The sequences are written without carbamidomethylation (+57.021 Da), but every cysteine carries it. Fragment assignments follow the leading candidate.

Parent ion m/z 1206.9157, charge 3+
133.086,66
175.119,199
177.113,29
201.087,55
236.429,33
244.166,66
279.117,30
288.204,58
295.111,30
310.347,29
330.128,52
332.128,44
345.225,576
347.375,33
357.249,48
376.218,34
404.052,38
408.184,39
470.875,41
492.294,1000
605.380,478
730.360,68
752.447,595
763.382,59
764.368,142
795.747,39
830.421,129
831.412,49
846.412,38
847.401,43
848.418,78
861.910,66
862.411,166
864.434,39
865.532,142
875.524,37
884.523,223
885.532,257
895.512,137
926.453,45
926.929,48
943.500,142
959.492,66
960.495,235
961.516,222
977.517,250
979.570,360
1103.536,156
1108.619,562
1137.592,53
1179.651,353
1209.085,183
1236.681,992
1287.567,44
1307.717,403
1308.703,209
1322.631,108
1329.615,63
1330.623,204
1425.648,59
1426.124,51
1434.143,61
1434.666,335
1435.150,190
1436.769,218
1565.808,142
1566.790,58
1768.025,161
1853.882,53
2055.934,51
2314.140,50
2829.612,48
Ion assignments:
  492.294 y4+
  1236.681 y11+
  752.447 y6+
  345.225 y3+
  1108.619 y9+
  605.380 y5+
  1307.717 y12+
  979.570 y8+
  1179.651 y10+
  977.517 b9+
  960.495 b9-NH3+
  1436.769 y13+
  175.119 y1+
  1565.808 y14+
  865.532 y7+
  959.492 b9-H2O+
  763.382 b7+
  288.204 y2+
  201.087 int AE
  330.128 int AEE
  332.128 int EMA
  847.401 b8-NH3+
  864.434 b8+
  846.412 b8-H2O+
  295.111 b2+
Ranked matches:
  FM[Oxidation]LNGALTIGTMDGANVEMAEEAGAENLFIFGLR 80%
  FMLNGALTIGTM[Oxidation]DGANVEMAEEAGAENLFIFGLR 15%
The site of the modification is ambiguous.
From protein: Glycogen phosphorylase, brain form (PYGB, P11216) | Location: 682-715 | Taxon: Homo sapiens

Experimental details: The biological source of the sample is Homo sapiens. The sample was digested using trypsin. Fragmentation was done with HCD.